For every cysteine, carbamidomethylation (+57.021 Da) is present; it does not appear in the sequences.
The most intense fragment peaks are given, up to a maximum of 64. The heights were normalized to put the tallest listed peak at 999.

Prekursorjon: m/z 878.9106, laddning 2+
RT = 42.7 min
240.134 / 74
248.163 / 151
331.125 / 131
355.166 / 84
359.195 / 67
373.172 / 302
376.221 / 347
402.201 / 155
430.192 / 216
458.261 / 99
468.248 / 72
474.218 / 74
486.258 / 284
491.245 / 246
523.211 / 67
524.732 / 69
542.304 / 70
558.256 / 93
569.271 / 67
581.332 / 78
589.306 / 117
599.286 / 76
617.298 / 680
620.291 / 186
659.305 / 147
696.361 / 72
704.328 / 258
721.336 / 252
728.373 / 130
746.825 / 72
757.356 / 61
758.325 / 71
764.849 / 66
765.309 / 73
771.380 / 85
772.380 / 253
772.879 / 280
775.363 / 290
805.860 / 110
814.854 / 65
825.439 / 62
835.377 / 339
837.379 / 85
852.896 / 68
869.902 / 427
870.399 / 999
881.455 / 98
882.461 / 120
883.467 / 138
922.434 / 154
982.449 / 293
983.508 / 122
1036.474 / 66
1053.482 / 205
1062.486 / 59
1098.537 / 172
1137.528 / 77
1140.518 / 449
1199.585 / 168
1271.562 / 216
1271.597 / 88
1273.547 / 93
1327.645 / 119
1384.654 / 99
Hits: {"KEDLMSAFNTEDQTK": "99%"}
Modified residues: none; Error: +4.6 ppm; Stretches of unproven order: E2-D3
Peak annotations:
  870.399 prec-NH3++
  617.298 b5
  1140.518 y10
  869.902 prec-H2O++
  376.221 y3
  835.377 y7
  373.172 b3
  982.449 y8
  775.363 b7
  486.258 b4
  704.328 b6
  721.336 y6
  491.245 y4
  1271.562 y11
  1053.482 y9
  620.291 y5
  922.434 b8
  248.163 y2
  589.306 a5
  805.860 b14++
  458.261 a4
  1384.654 y12
  355.166 b3-H2O
  1137.528 b10
  599.286 b5-H2O
  240.134 b2-H2O
  474.218 y4-NH3
  468.248 b4-H2O
  746.825 b13-NH3++
  359.195 y3-NH3
  569.271 b10++
  1036.474 b9
  814.854 y14++
  757.356 b7-H2O

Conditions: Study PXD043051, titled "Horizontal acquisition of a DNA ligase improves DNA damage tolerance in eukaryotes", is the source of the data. The specimen is from Adineta vaga. Sample conditions: material: whole animal soluble protein extract. Enzyme used for proteolysis: trypsin. Recorded on timsTOF Pro.